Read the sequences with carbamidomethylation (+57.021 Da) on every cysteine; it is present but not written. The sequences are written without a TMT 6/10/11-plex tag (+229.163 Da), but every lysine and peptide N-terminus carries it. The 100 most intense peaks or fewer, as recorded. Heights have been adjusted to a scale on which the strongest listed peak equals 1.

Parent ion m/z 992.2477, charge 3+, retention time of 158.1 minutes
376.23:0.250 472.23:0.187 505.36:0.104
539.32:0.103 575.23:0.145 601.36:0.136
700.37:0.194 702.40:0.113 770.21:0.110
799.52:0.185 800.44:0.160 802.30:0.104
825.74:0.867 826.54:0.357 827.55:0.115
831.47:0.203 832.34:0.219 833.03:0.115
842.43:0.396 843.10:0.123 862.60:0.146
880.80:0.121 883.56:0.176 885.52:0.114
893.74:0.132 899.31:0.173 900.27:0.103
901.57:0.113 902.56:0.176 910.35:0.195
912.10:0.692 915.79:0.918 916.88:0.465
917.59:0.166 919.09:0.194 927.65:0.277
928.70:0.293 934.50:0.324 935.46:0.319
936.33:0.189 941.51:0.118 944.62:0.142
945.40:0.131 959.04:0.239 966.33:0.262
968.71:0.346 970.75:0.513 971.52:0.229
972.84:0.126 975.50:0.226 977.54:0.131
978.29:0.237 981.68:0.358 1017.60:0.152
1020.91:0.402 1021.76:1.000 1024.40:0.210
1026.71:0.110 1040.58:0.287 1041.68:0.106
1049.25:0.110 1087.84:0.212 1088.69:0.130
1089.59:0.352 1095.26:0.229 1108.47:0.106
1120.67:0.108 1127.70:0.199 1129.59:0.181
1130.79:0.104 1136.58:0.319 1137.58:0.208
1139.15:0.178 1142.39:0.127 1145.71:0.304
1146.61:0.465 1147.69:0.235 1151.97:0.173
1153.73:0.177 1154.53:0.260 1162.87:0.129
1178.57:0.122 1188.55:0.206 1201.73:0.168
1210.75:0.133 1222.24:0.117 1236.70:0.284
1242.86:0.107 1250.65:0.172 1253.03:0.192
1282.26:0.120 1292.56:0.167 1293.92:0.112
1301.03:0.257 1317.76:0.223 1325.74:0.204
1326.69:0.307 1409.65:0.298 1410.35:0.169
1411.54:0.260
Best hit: LEEVVQILGDKFPCTLVAQK [99%]
Mods: only the fixed ones; Elemental formula: C127[13C]12H231N28[15N]3O37S; Calculated mass: 2973.7182 Da; Cleavages seen: 13 of 19; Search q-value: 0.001; Source protein: Inosine triphosphate pyrophosphatase (ITPA, Q9BY32); Position in protein: 20-39; Stretches of unproven order: L1-E2, P13-V17, A18-Q19
Labelled peaks: 915.79 b12++; 825.74 y10++; 842.43 b11++; 1145.71 y8; 1040.58 b7; 927.65 b6; 376.23 y1; 1325.74 b10; 1127.70 y8-H2O; 700.37 b4; 472.23 b2; 799.52 b5; 1153.73 b8; 575.23 y3; 601.36 b3; 1210.75 b9; 1041.68 b7 13C

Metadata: Material from Homo sapiens was analysed. Sample conditions: fraction: 17. Protease: trypsin. Fragmentation: CID; instrument: Orbitrap Fusion Lumos. Fragment m/z values are accurate only to about 0.5.